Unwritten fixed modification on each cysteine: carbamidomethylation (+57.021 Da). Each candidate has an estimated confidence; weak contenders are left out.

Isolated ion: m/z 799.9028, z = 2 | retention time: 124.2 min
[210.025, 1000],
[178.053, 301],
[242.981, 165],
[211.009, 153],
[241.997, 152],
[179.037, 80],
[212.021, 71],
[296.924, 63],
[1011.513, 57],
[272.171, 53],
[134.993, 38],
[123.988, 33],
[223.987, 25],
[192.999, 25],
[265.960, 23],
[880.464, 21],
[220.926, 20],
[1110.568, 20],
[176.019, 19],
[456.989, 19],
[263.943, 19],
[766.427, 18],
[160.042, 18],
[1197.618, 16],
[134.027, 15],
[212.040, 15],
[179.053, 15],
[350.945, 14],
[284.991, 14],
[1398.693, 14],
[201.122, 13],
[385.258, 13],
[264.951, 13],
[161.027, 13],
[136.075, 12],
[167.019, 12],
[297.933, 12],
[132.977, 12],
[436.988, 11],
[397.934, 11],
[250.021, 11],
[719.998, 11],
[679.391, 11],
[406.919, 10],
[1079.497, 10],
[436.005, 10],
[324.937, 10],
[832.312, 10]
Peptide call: VTSNSVMNSFFIPR
Match confidence: fairly high
Alternative assignments: none close
Modifications: none
Theoretical neutral mass: 1597.7923 Da
Precursor error: -0.8 ppm
Matched intensity: 9%
Bonds covered: 9 of 13
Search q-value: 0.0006
Source protein: Cytochrome bo(3) ubiquinol oxidase subunit 2 (cyoA, P0ABJ1)
Stretches of unproven order: V1-T2, S3-N4, P13-R14
Annotation: 272.171 [y2], 385.258 [y3], 679.391 [y5], 766.427 [y6], 880.464 [y7], 1011.513 [y8], 1110.568 [y9], 1197.618 [y10], 1398.693 [y12], 201.122 [b2]

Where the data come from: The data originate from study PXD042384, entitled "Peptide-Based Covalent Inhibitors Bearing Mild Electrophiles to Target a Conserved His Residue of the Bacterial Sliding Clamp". organism=Escherichia coli. The peptides result from digestion with trypsin. Instrument of acquisition: Q Exactive.